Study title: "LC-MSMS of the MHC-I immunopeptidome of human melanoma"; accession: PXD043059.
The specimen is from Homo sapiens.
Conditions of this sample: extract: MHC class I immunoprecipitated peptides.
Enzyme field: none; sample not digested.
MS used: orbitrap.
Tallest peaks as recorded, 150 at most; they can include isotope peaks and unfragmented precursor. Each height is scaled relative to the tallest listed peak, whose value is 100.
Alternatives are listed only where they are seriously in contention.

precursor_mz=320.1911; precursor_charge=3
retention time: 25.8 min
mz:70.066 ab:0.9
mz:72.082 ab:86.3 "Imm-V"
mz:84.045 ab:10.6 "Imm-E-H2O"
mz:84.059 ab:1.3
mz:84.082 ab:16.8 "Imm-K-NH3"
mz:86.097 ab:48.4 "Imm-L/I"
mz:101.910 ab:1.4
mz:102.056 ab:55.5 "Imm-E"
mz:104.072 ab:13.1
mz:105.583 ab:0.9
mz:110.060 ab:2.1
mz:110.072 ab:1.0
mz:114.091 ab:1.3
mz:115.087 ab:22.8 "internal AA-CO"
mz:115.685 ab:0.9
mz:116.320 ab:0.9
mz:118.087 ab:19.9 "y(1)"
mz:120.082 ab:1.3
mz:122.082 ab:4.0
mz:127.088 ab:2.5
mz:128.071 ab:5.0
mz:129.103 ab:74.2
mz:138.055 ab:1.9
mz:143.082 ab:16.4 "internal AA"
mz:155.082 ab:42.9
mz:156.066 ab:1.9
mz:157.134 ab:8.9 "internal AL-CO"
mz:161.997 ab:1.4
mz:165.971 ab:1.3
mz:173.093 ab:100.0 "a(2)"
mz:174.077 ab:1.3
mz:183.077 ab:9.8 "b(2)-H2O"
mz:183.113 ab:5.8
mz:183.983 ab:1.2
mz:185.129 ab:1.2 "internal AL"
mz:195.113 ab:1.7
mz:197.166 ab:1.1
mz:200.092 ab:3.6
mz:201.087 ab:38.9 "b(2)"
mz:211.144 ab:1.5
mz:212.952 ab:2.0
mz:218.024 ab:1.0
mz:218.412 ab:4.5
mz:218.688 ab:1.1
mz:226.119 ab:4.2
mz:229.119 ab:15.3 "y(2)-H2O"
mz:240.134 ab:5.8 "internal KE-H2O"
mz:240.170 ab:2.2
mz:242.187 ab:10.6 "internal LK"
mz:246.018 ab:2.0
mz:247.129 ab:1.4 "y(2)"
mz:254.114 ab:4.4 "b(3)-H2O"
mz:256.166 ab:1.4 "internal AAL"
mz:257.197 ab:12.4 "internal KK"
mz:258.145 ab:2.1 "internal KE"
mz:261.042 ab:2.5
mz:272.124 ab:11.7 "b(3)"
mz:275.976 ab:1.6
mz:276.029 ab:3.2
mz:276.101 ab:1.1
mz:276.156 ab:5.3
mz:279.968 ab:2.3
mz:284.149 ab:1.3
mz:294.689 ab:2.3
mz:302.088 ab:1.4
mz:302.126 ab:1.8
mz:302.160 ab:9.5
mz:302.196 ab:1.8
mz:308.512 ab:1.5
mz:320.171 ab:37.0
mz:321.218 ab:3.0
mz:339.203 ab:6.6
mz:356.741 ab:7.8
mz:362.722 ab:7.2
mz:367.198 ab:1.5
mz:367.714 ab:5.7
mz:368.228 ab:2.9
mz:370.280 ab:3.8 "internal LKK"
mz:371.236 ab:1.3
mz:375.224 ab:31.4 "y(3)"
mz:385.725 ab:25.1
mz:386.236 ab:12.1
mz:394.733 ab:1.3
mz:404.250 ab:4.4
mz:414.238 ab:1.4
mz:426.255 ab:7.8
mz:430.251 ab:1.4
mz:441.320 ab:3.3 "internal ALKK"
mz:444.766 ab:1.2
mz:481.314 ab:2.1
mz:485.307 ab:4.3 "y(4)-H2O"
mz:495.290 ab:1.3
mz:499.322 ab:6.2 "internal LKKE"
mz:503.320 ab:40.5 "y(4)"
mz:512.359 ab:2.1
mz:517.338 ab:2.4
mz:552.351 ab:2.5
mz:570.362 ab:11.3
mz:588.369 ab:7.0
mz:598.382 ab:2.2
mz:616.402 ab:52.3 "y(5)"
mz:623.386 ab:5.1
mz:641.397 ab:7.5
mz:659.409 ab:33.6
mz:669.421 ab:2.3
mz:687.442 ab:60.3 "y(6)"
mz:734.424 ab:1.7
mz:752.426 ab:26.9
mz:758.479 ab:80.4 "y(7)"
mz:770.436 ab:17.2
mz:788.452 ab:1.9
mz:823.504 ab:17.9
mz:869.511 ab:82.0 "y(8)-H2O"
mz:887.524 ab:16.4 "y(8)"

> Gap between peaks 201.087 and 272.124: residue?
The gap comes to 71.037. The residue that fits is alanine (A), residue mass 71.037.

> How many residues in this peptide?
A total of 9 residues.

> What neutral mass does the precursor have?
Mass (neutral) 957.551 Da, computed as (m/z − 1.00728) × 3.

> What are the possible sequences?
AEAALKKEV (99%)

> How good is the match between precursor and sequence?
The computed m/z is 320.1904; the error is therefore +2.1 ppm.

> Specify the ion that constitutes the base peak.
m/z 173.093 corresponds to a(2), i.e. the first 2 residues (AE), charge 1+, minus CO.